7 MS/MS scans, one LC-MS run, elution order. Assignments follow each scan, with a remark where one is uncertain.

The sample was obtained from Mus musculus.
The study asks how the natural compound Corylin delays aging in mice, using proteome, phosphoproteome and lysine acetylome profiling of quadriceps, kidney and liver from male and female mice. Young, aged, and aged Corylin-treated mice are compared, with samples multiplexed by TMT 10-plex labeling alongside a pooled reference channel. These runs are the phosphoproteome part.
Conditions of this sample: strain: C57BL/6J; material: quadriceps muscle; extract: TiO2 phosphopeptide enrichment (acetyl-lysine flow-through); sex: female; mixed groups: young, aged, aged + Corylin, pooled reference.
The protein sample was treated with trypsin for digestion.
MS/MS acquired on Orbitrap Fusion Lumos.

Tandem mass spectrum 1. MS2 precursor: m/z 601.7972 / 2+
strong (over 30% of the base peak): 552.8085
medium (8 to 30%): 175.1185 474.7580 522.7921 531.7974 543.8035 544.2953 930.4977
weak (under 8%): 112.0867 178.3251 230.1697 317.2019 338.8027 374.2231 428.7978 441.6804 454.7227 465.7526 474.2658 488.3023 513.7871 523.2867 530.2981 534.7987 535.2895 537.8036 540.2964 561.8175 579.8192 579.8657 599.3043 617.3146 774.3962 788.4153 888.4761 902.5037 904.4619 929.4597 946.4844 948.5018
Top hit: (+229.16)-SGPS(+79.97)FSRR
Confidence in the match: tentative, 50%
Competing matches: (+229.16)-SGPSFS(+79.97)RR, tentative, 45%
The site of the modification is ambiguous.
Fragment annotation (best match):
  112.0867 imm R-NH3
  175.1185 y1
  230.1697 whole tag
  317.2019 b1
  374.2231 b2
  465.7526 b7-H3PO4++
  540.2964 b4-H3PO4
  552.8085 parent-H3PO4++
  774.3962 b6-H3PO4
  788.4153 y7-H3PO4
  930.4977 b7-H3PO4

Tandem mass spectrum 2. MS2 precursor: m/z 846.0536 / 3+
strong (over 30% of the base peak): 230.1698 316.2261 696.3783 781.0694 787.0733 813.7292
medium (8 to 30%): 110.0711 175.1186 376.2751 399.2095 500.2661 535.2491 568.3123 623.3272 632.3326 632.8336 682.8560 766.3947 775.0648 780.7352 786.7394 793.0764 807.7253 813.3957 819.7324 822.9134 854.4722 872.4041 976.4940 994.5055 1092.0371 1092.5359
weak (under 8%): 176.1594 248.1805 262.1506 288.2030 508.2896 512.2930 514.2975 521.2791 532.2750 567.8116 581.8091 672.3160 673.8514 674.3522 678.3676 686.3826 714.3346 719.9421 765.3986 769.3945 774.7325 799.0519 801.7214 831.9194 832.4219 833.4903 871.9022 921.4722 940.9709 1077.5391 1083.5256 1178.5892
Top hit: (+229.16)-S(+79.97)NSK(+229.16)GC(+45.99)VTTPNS(+79.97)PSLHSR
Confidence in the match: tentative, 60%
Competing matches: (+229.16)-SNS(+79.97)K(+229.16)GC(+45.99)VTTPNS(+79.97)PSLHSR, tentative, 40%
The site of the modification is ambiguous.
Fragment annotation (best match):
  110.0711 imm H
  175.1186 y1
  230.1698 whole tag
  262.1506 y2
  399.2095 y3
  500.2661 b3-H3PO4
  512.2930 y4
  532.2750 b6-H3PO4++
  581.8091 b7-H3PO4++
  632.3326 b8-H3PO4++
  632.8336 b8-H3PO4++ isotope
  672.3160 b8-H2O++
  678.3676 y6-H2O
  682.8560 b9-H3PO4++
  696.3783 y6
  765.3986 y7-H3PO4
  813.3957 parent-H3PO4+++
  871.9022 b12-H3PO4++
  872.4041 b12-H3PO4++ isotope
  976.4940 y9-H3PO4
  994.5055 b5-H2O
  1077.5391 y10-H3PO4
  1178.5892 y11-H3PO4

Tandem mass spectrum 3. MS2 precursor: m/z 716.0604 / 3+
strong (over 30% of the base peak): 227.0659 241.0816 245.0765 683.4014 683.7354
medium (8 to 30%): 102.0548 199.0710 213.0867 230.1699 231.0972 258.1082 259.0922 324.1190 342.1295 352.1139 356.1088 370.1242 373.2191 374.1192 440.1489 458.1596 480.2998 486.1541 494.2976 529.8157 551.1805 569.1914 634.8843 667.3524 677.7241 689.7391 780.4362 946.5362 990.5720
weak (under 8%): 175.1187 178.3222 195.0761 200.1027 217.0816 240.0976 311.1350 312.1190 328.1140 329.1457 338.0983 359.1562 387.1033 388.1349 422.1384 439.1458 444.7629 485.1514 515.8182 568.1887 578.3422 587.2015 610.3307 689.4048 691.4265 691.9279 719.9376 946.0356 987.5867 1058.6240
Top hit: (+229.16)-DK(+229.16)EGVAPLLGPAS(+79.97)PTR
Confidence in the match: firm, 98%
Calculated monoisotopic mass: 2145.1601 Da; Matched intensity: 25%; Cleavages seen: 9 of 15
Fragment annotation:
  102.0548 imm E
  175.1187 y1
  230.1699 whole tag
  373.2191 y3
  444.7629 b4++
  494.2976 b5++
  529.8157 b6++
  578.3422 b7++
  610.3307 y6-H3PO4
  634.8843 b8++
  667.3524 y7-H3PO4
  683.4014 parent-H3PO4+++
  691.4265 b9++
  691.9279 b9++ isotope
  719.9376 b10++
  780.4362 y8-H3PO4
  987.5867 b5
  990.5720 y10-H3PO4
  1058.6240 b6

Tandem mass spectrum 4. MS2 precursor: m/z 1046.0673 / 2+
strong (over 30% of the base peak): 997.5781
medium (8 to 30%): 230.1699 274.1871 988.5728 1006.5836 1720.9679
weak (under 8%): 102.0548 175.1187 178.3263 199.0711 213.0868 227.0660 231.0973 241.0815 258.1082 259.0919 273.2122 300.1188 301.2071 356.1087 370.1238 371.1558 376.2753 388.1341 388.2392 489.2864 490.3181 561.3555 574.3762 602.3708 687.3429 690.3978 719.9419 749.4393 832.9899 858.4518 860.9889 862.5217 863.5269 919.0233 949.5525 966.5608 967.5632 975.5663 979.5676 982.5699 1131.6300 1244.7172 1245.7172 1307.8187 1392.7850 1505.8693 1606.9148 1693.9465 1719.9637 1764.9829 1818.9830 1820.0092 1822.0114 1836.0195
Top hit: (+229.16)-ASTIFLSK(+229.16)S(+79.97)QTDVR
Confidence in the match: fair, 70%
Competing matches: (+229.16)-ASTIFLSK(+229.16)SQT(+79.97)DVR, speculative, 30%
The site of the modification is ambiguous.
Fragment annotation (best match):
  175.1187 y1
  230.1699 whole tag
  273.2122 a1
  274.1871 y2
  301.2071 b1
  388.2392 b2
  489.2864 b3
  574.3762 a4
  602.3708 b4
  687.3429 y6-H3PO4
  749.4393 b5
  862.5217 b6
  949.5525 b7
  1131.6300 y8-H3PO4
  1244.7172 y9-H3PO4
  1245.7172 y9-H3PO4 isotope
  1719.9637 b12-H3PO4

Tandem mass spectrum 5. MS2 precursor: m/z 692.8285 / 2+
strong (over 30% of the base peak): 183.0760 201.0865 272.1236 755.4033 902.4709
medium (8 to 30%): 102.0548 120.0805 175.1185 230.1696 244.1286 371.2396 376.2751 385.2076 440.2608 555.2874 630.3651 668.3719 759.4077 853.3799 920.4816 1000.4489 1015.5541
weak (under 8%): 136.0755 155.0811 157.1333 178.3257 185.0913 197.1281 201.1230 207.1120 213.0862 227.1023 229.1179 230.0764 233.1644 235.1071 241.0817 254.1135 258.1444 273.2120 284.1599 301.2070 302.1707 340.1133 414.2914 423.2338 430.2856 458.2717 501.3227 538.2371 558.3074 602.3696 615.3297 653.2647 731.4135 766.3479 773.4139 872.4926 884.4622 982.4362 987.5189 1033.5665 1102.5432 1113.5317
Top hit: (+42.01)-SAALFSLDS(+79.97)PVR
Confidence in the match: firm, 99%
Calculated monoisotopic mass: 1383.6435 Da; Matched intensity: 71%; Cleavages seen: 9 of 11
Fragment annotation:
  102.0548 a1
  120.0805 imm F
  175.1185 y1
  183.0760 b2-H2O
  197.1281 internal-PV
  201.0865 b2
  201.1230 internal-SL
  207.1120 internal-FS-CO
  229.1179 internal-LD
  235.1071 internal-FS
  244.1286 a3
  254.1135 b3-H2O
  272.1236 b3
  371.2396 y3
  385.2076 b4
  440.2608 y4-H3PO4
  538.2371 y4
  555.2874 y5-H3PO4
  653.2647 y5
  668.3719 y6-H3PO4
  755.4033 y7-H3PO4
  766.3479 y6
  853.3799 y7
  902.4709 y8-H3PO4
  982.4362 y8-H2O
  1000.4489 y8
  1015.5541 y9-H3PO4
  1113.5317 y9

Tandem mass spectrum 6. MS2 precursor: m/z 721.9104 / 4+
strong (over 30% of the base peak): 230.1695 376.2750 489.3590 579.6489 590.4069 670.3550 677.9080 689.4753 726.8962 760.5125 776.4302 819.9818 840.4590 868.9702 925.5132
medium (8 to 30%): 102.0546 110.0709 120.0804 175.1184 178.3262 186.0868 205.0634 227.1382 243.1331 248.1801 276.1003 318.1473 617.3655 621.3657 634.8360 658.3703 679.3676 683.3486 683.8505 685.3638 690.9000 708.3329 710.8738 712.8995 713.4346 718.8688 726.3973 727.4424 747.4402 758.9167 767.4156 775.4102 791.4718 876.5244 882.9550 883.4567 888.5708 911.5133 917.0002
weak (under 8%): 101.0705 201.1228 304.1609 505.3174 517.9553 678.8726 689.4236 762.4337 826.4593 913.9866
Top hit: (+229.16)-QVK(+229.16)S(+79.97)TGEALVQGLM(+15.99)GAAVTLK(+229.16)
Confidence in the match: fair, 65%
Competing matches: (+229.16)-QVK(+229.16)ST(+79.97)GEALVQGLM(+15.99)GAAVTLK(+229.16), speculative, 30%
The site of the modification is ambiguous.
Fragment annotation (best match):
  101.0705 imm Q
  102.0546 imm E
  186.0868 internal-QG
  201.1228 internal-VT
  205.0634 internal-M(+15.99)G
  230.1695 whole tag
  276.1003 internal-M(+15.99)GA
  318.1473 internal-GLM(+15.99)
  376.2750 y1
  489.3590 y2
  590.4069 y3
  621.3657 b8-H3PO4++
  634.8360 b7++
  670.3550 b8++
  677.9080 b9-H3PO4++
  689.4753 y4
  726.8962 b9++
  727.4424 b10-H3PO4++
  760.5125 y5
  776.4302 b10++
  791.4718 b11-H3PO4++
  819.9818 b12-H3PO4++
  840.4590 b11++
  868.9702 b12++
  876.5244 b13-H3PO4++
  888.5708 y7
  917.0002 b13-NH3++
  925.5132 b13++

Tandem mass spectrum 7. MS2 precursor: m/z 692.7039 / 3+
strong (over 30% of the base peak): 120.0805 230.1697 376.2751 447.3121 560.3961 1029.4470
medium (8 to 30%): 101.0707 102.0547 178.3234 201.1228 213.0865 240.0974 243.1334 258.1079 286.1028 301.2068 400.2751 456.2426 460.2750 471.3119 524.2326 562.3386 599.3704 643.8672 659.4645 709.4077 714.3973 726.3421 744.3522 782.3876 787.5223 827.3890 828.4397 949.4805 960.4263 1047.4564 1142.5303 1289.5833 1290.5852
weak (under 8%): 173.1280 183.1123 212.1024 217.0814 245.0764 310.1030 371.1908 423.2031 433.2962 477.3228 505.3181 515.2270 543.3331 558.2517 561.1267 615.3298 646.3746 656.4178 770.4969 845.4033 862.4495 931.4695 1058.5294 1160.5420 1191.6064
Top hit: (+229.16)-FT(+79.97)SVTDSLEQVLAK(+229.16)
Confidence in the match: firm, 98%
Calculated monoisotopic mass: 2075.0957 Da; Matched intensity: 71%; Cleavages seen: 11 of 13
Fragment annotation:
  101.0707 imm Q
  102.0547 imm E
  120.0805 imm F
  173.1280 internal-VT-CO
  183.1123 internal-VT-H2O
  201.1228 internal-VT
  217.0814 internal-TD
  230.1697 whole tag
  240.0974 internal-EQ-H2O
  243.1334 internal-LE
  258.1079 internal-EQ
  371.1908 internal-LEQ
  376.2751 y1
  447.3121 y2
  460.2750 b2-H3PO4
  558.2517 b2
  560.3961 y3
  646.3746 b4-H3PO4
  659.4645 y4
  726.3421 b4-H2O
  744.3522 b4
  770.4969 y5-NH3
  787.5223 y5
  827.3890 b5-H2O
  845.4033 b5
  862.4495 b6-H3PO4
  949.4805 b7-H3PO4
  960.4263 b6
  1029.4470 b7-H2O
  1047.4564 b7
  1142.5303 b8-H2O
  1160.5420 b8
  1191.6064 b9-H3PO4
  1289.5833 b9
  1290.5852 b9 isotope